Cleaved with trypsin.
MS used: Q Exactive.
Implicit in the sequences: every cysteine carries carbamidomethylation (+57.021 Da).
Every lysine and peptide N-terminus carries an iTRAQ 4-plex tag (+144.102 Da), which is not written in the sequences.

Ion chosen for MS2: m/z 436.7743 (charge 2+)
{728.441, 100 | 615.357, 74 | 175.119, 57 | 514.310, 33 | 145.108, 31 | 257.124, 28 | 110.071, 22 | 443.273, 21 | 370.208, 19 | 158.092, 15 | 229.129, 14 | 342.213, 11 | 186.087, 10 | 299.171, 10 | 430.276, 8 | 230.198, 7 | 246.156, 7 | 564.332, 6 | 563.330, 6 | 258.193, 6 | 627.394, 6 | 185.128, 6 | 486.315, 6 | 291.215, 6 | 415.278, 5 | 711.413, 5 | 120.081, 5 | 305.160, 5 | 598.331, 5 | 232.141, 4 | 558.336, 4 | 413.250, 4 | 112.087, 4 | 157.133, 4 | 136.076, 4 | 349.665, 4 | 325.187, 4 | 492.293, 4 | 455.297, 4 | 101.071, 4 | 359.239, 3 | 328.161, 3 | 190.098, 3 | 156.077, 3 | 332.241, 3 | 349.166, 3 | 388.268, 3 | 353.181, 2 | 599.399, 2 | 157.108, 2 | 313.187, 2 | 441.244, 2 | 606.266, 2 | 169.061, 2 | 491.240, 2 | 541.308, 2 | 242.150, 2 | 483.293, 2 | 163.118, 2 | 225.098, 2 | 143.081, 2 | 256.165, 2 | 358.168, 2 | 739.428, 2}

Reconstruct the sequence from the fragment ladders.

For the precursor at m/z 436.7743 in charge state 2+, the neutral mass is 871.534 Da.

y fragments, read from the C-terminus, starting with one water and one proton (19.018):
y1 175.119: +156.101 = R
y2 246.156: +71.037 = A
y3 359.239: +113.083 = L/I
y4 430.276: +71.037 = A
y5 558.336: +128.060 = Q
y6 615.357: +57.021 = G
Whole peptide (MH+) minus the last y ion: 257.18 = L/I with the terminal +144.10

b series from the N-terminal end, starting value H+ (1.007):
b1 258.193: +257.186 = L/I with the terminal +144.10
b3 443.273: +185.080 = a mass that would fit A + N, or G + Q
b4 514.310: +71.037 = A
b5 627.394: +113.084 = L/I
What is left from the last b ion to MH+ less water: 227.14 = a mass that would fit A + R, or L/I + N, or Q + V

Assigned peptide IGQAIAR, theoretical mass 871.536 Da. Note that the steps do not separate L from I.

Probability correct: 99%
Assignments: 101.071 [immonium Q] | 112.087 [immonium R-NH3] | 145.108 [cleaved tag] | 157.108 [y1-H2O] | 157.133 [int. AI-CO] | 158.092 [y1-NH3] | 175.119 [y1] | 185.128 [int. AI] | 186.087 [int. GQ] | 229.129 [y2-NH3] | 230.198 [a1] | 246.156 [y2] | 256.165 [int. AIA] | 257.124 [int. GQA] | 258.193 [b1] | 313.187 [int. QAI] | 342.213 [y3-NH3] | 359.239 [y3] | 370.208 [int. GQAI] | 413.250 [y4-NH3] | 415.278 [a3] | 430.276 [y4] | 443.273 [b3] | 486.315 [a4] | 514.310 [b4] | 541.308 [y5-NH3] | 558.336 [y5] | 598.331 [y6-NH3] | 599.399 [a5] | 615.357 [y6] | 627.394 [b5]